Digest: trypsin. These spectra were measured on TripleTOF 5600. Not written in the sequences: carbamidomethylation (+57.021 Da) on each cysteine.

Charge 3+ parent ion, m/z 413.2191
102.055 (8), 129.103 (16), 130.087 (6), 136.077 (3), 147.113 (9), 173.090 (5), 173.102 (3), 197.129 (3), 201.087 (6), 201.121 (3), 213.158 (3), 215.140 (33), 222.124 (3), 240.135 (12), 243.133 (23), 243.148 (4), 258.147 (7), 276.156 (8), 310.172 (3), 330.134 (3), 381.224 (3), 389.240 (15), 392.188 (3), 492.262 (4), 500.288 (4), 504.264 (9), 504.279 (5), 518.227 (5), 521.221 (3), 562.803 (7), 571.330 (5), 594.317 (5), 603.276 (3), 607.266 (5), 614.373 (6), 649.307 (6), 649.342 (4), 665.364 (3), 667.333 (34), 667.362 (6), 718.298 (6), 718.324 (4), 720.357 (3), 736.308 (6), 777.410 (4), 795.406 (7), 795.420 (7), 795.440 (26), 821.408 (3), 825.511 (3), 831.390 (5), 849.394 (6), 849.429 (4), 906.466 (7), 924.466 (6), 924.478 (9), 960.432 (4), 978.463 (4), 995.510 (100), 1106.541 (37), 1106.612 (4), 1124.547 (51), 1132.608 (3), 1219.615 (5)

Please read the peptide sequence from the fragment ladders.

Precursor m/z = 413.2191, charge = 3+, neutral mass = 1236.635 Da.

y-ion series, C-terminus onward, starting at 19.018 (water plus a proton):
y1 147.113: +128.095 = K
y2 276.156: +129.043 = E
y3 389.240: +113.084 = L/I
y4 504.264: +115.024 = D
y5 667.333: +163.069 = Y
y6 795.420: +128.087 = K
y7 924.466: +129.046 = E
y8 995.510: +71.044 = A
y9 1124.547: +129.037 = E
Beyond the last y ion, up to the whole peptide (MH+): 113.10 = L/I

b series | from N-terminus | start H+ (1.007):
b2 243.133: +242.126 = possibly E + L/I, or K + N
b 849.394: +606.261 = unidentified residues
Beyond the last b ion, up to the whole peptide (MH+, less water): 370.24 = unidentified residues

Record: peptide LEAEKYDLEK, matched; mass 1236.624 Da, calculated. Caveat: nothing in these steps tells L from I.

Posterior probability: 0.99
Peak assignments: 102.055: immonium E, 129.103: y1-H2O, 130.087: y1-NH3, 136.077: immonium Y, 147.113: y1, 173.090: int. EA-CO, 201.087: int. EA, 215.140: a2, 243.133: b2, 258.147: y2-H2O, 276.156: y2, 389.240: y3, 504.264: y4, 521.221: int. YDLE, 649.307: y5-H2O, 667.333: y5, 777.410: y6-H2O, 795.420: y6, 821.408: a7, 831.390: b7-H2O, 849.394: b7, 906.466: y7-H2O, 924.466: y7, 978.463: y8-NH3, 995.510: y8, 1106.541: y9-H2O, 1124.547: y9